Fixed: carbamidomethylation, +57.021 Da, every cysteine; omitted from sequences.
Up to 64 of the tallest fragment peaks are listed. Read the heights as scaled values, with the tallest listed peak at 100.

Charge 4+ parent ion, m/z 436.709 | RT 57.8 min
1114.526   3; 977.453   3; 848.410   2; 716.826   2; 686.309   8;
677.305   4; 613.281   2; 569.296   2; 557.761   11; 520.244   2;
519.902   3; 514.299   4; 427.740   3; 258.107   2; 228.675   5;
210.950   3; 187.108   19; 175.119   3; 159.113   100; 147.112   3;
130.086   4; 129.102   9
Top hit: SVSVEQHEDSDRVEK - 90%
Calculated monoisotopic mass: 1742.8071 Da
Residues whose order the peaks leave open: S1-V2, S3-V4, E5-Q6, D9-E14
Explained peaks: 159.113 is a2+, 187.108 is b2+, 557.761 is y9++, 129.102 is y1-H2O+, 686.309 is y11++, 130.086 is y1-NH3+, 677.305 is y11-H2O++, 514.299 is y4-NH3+, 147.112 is y1+, 977.453 is y8+, 1114.526 is y9+, 519.902 is y13+++, 848.410 is y7+, 613.281 is b6-NH3+, 258.107 is int EQ

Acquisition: Species of origin: Caenorhabditis elegans. Conditions of this sample: material: whole animals, neuronal proteins labelled by TurboID; genotype: pan-neuronal pkc-1(A160E) gain of function; pan-neuronal TurboID; time: young adult; extract: streptavidin-enriched proteins, total peptides. Cleavage enzyme: trypsin. Acquisition: HCD on Q Exactive HF.